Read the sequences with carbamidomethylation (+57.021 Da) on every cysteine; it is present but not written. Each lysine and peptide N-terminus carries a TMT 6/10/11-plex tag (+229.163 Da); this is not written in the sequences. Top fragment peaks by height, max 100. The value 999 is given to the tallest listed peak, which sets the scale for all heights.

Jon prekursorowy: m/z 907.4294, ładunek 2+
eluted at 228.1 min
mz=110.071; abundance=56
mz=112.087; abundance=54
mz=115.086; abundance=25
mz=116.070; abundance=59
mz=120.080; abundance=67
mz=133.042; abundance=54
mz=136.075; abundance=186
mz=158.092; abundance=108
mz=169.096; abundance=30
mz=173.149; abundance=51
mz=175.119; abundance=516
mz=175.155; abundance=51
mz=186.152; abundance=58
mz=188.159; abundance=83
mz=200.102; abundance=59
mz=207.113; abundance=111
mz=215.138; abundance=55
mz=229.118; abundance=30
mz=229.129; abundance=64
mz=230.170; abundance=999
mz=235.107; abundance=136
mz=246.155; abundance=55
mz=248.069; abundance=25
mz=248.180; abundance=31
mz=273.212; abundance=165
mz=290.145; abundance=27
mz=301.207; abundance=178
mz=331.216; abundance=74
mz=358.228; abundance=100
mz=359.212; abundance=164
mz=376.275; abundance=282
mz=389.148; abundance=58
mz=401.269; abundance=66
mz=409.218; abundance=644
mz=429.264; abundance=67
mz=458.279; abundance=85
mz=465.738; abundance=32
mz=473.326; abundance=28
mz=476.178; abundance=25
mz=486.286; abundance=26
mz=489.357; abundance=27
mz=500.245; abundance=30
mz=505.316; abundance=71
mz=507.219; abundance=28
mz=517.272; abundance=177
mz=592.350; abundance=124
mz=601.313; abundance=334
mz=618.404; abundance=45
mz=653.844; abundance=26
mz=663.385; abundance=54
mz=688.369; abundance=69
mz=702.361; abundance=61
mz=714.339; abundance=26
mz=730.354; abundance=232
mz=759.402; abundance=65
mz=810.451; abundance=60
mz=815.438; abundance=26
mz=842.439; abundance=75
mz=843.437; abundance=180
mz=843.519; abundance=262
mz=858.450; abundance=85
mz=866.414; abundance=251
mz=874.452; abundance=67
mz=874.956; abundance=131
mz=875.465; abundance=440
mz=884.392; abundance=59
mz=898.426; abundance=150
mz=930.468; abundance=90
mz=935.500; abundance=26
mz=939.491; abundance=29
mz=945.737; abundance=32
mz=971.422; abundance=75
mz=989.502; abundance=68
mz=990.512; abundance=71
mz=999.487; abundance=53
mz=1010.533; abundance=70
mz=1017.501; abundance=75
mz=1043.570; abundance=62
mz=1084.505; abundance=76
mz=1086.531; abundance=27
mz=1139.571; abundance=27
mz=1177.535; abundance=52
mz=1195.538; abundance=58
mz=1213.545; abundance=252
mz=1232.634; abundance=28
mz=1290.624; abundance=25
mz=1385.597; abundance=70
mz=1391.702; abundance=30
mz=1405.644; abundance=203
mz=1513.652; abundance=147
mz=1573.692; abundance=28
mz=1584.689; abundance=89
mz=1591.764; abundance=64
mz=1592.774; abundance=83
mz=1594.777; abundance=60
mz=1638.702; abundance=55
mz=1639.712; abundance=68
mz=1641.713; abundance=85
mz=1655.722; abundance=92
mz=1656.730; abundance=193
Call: AGAGDELSSCLDYAR
Chance of being right: 99%
Also possible: nothing close
PTMs: only the fixed ones
Formula: C72[13C]4H121N20[15N]O28S
Precursor error: -4.0 ppm
Share of listed intensity explained: 57%
Bonds covered: 14 of 14
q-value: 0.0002
From protein: Dynein heavy chain (CHLRE_01g021950v5, A0A2K3E6A9)
Location: 6059-6073
Organism: Chlamydomonas reinhardtii
Precursor neutral mass: 1812.844 Da
Labelled peaks: immonium R-NH3 112.087, immonium C(cam) 133.042, immonium Y 136.075, y1-NH3 158.092, y1 175.119, internal-YA-CO 207.113, internal-LD 229.118, y2-NH3 229.129, cleaved tag 230.170, internal-YA 235.107, y2 246.155, internal-SC 248.069, a1 273.212, b1 301.207, b2 358.228, internal-CLD 389.148, a3 401.269, y3 409.218, b3 429.264, internal-SCLD 476.178, b4 486.286, y4-NH3 507.219, b5 601.313, a6 702.361, b6 730.354, a7 815.438, b7 843.437, y7 884.392, parent-H2O(2+) 898.426, b8 930.468, y8 971.422, a9 989.502, a9 iso1 990.512, b9-H2O 999.487, b9 1017.501, y9 1084.505, b10 1177.535, y10-H2O 1195.538, y10 1213.545, b11 1290.624, y12 1385.597, b12 1405.644, y14 1513.652

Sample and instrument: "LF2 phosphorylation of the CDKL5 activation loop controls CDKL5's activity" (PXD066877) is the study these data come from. Taxonomy: Chlamydomonas reinhardtii. The sample: method: TMT 6-plex, Q Exactive Plus. Proteolysis: trypsin. Precursor fragmentation: HCD.